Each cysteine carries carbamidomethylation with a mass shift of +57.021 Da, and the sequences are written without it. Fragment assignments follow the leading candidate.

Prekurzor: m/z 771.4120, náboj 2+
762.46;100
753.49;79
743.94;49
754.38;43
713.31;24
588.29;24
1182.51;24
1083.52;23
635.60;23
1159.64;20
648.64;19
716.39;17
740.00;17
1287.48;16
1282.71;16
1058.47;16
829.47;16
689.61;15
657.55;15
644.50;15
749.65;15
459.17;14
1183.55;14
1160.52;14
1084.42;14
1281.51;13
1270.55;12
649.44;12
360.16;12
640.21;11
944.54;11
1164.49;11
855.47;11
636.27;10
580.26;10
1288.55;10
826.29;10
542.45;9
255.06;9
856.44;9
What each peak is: y3 +VNK = 360.16, y4 +V = 459.17, y5 +E = 588.29, y6 +K = 716.39, y7 +L = 829.47, y8 +D = 944.54, y9 +N = 1058.47, y10 +T = 1159.64, y11++ +Q = 644.50, b2 +(+26.02)-EV = 255.06, b6 = 713.31, b7 +L = 826.29, b9 +KE = 1083.52, b9++ = 542.45, b10 +V = 1182.51, b11 +V = 1281.51, b5-H2O = 580.26, b10-H2O = 1164.49, prec-H2O++ = 762.46, b9 iso1 = 1084.42, y10 iso1 = 1160.52, b10 iso1 = 1183.55
Interpretation: (+26.02)-EVQTNDLKEVVNK
P(correct): 85%
Alternatives: none of these (15%)
PTMs: an acetaldehyde adduct on the N-terminus
Precursor error: -0.2 ppm
Intensity explained: 52%
Bonds covered: 10 of 12
Species: Homo sapiens
Observed mass: 1540.809 Da

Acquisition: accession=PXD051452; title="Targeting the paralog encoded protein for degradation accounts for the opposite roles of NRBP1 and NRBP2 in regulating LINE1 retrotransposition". The sample material stems from Homo sapiens. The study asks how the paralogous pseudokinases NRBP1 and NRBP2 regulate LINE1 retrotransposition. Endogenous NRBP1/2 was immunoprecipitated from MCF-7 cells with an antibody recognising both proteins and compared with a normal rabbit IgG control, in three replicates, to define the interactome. Recorded for this sample: strain: MCF-7; material: cells; extract: immunoprecipitate, in-gel trypsin digest. Digestion enzyme: trypsin. MS2 resolution: low (0.5 m/z tolerance).